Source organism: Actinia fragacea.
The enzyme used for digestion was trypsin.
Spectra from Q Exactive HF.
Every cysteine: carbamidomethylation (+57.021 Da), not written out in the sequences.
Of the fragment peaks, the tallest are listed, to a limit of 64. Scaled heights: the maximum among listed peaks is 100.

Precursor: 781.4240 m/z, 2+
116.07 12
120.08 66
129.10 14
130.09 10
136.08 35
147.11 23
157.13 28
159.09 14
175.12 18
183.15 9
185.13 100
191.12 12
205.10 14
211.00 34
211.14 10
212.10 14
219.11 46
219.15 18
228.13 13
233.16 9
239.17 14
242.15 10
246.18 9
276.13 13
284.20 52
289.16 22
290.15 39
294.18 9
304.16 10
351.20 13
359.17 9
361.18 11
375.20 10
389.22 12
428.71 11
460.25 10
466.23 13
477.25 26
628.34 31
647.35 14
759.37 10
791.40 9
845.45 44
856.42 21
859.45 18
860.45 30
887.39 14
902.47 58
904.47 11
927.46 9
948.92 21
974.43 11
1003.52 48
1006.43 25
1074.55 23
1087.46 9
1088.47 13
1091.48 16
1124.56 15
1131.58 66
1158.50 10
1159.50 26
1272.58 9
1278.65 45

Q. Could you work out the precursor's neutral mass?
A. That works out to 1560.833 Da: (m/z − 1.00728) × 2.

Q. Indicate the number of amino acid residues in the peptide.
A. It has 16 residues.

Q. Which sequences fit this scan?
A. LAVFGATGPTGICAVK [0.99]

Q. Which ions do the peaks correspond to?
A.
120.08	imm F
129.10	y1-H2O
130.09	y1-NH3
147.11	y1
157.13	a2
185.13	b2
205.10	internal-FG
246.18	y2
276.13	internal-FGA
284.20	b3
304.16	internal-VFG
375.20	internal-AVFG
477.25	y4
647.35	y6
845.45	y8
902.47	y9
1003.52	y10
1074.55	y11
1131.58	y12
1278.65	y13

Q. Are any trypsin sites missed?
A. None were missed.

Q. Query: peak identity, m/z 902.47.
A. It is y9 at m/z 902.47: the last 9 residues (GPTGICAVK), charge 1+.